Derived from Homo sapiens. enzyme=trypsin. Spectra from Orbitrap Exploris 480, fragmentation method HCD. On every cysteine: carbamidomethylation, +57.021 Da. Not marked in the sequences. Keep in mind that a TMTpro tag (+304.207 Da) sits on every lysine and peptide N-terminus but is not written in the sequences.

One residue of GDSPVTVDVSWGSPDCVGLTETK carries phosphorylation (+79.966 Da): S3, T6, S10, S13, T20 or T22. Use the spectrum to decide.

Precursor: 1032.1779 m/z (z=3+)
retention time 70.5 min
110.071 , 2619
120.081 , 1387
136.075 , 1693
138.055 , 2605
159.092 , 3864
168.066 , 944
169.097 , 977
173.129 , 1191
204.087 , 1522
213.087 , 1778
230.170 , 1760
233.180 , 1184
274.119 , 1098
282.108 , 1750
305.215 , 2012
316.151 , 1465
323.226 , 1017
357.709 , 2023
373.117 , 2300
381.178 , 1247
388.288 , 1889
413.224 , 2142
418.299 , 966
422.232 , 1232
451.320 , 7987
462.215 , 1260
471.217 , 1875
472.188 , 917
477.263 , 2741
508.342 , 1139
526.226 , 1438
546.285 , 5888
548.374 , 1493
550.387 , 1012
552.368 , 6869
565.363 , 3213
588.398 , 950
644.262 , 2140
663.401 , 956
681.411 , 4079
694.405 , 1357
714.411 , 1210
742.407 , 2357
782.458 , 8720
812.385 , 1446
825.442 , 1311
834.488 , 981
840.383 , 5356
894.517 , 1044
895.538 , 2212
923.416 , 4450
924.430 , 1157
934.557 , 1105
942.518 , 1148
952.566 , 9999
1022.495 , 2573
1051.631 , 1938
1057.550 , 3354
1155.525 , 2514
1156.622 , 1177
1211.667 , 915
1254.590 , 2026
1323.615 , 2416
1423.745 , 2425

The modification is assigned to S3: GDS(ph)PVTVDVSWGSPDCVGLTETK. On the basis of b(3)+ at 644.262 and b(5)+ at 840.383, the site that fits is S3, not T6. Putting the modification on S3 matches b(3)+ at 644.262, b(5)+ at 840.383 and b(8)+ at 1155.525; putting it on S10 does not. The ions b(3)+ at 644.262, b(5)+ at 840.383 and b(8)+ at 1155.525 fit S3 and not S13.

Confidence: 90%
Peak identities: immonium W at 159.092; int(PD) at 213.087; int(SW) at 274.119; intact tag at 305.215; int(TVD) at 316.151; int(PDC) at 373.117; y(1)+ at 451.320; int(PDCV) at 472.188; b(2)+ at 477.263; b(3)-H3PO4+ at 546.285; y(2)+ at 552.368; b(3)+ at 644.262; y(3)-H2O+ at 663.401; y(3)+ at 681.411; b(5)-H3PO4+ at 742.407; y(4)+ at 782.458; a(5)+ at 812.385; b(5)+ at 840.383; y(5)+ at 895.538; b(6)-H2O+ at 923.416; y(6)-H2O+ at 934.557; b(7)-H3PO4+ at 942.518; y(6)+ at 952.566; b(7)-H2O+ at 1022.495; y(7)+ at 1051.631; b(8)-H3PO4+ at 1057.550; b(8)+ at 1155.525; b(9)-H3PO4+ at 1156.622; y(8)+ at 1211.667; b(9)+ at 1254.590; b(10)-H2O+ at 1323.615; y(10)+ at 1423.745